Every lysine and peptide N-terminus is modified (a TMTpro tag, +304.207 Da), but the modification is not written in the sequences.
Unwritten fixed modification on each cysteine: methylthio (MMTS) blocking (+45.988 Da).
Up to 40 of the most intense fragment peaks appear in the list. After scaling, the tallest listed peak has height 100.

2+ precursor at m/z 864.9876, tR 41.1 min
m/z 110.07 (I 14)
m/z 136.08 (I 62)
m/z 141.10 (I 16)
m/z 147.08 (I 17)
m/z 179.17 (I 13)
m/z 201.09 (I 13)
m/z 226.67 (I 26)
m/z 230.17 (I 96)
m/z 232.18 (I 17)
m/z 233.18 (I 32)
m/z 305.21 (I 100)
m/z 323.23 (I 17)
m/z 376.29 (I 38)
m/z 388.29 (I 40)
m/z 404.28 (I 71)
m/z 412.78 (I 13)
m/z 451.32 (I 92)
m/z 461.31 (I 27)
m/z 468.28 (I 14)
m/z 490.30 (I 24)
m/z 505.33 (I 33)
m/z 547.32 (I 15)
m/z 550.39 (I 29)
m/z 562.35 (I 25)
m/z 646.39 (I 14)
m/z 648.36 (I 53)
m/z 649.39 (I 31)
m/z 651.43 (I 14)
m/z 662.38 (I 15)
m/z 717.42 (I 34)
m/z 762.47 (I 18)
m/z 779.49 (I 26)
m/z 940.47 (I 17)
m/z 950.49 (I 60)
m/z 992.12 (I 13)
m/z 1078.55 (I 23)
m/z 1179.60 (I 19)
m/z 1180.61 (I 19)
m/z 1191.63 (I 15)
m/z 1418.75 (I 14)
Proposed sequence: VTGSWDQTVK
Match probability: 0.99
Alternatives: n/a
Modifications: only the fixed ones | Elemental formula: C65[13C]14H127N15[15N]4O23 | Monoisotopic mass: 1727.9703 Da | Intensity explained: 47% | Protein's organism: Homo sapiens
Fragment annotation: cleaved tag = 305.21, a1+ = 376.29, b1+ = 404.28, y1+ = 451.32, b2+ = 505.33, y2+ = 550.39, b3+ = 562.35, b4+ = 649.39, y3+ = 651.43, y4-NH3+ = 762.47, y4+ = 779.49, b6+ = 950.49, b7+ = 1078.55, b8+ = 1179.60

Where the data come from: Organism: Homo sapiens. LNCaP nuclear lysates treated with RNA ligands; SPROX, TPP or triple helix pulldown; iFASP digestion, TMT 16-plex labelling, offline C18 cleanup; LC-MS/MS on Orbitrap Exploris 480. The sample: strain: LNCaP; material: nuclear lysate. The proteins underwent trypsin digestion. How were the spectra acquired? On Orbitrap Exploris 480, using HCD.